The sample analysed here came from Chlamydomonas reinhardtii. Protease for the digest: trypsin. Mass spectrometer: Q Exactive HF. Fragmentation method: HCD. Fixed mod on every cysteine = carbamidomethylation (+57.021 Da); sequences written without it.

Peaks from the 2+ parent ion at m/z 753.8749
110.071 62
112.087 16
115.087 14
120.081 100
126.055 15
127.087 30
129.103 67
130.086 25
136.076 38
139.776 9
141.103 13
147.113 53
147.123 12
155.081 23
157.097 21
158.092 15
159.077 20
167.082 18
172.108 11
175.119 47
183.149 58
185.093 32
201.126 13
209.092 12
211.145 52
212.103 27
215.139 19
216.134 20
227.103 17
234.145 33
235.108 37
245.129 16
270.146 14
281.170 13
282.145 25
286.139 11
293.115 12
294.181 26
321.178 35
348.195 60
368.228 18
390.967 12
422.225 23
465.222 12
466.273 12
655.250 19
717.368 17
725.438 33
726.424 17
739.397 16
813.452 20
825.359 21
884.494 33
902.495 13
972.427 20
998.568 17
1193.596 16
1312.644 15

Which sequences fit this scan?
PPSEEDLGFITSSK
Est. probability: 99%

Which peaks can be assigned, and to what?
147.11 = y1 +K | 234.15 = y2 +S | 321.18 = y3 +S | 422.23 = y4 +T | 739.40 = y7 +GFI | 1312.64 = y12 | 282.15 = b3 +PPS | 655.25 = b6 +EED | 825.36 = b8 +LG | 972.43 = b9 +F | 129.10 = y1-H2O | 130.09 = y1-NH3 | 216.13 = y2-H2O | 286.14 = DLG internal | 120.08 = imm(F)

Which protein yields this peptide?
Mitogen-activated protein kinase (CHLRE_12g508900v5, A8IKD6), residues 263 to 276.

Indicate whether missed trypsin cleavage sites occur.
Missed sites: 0.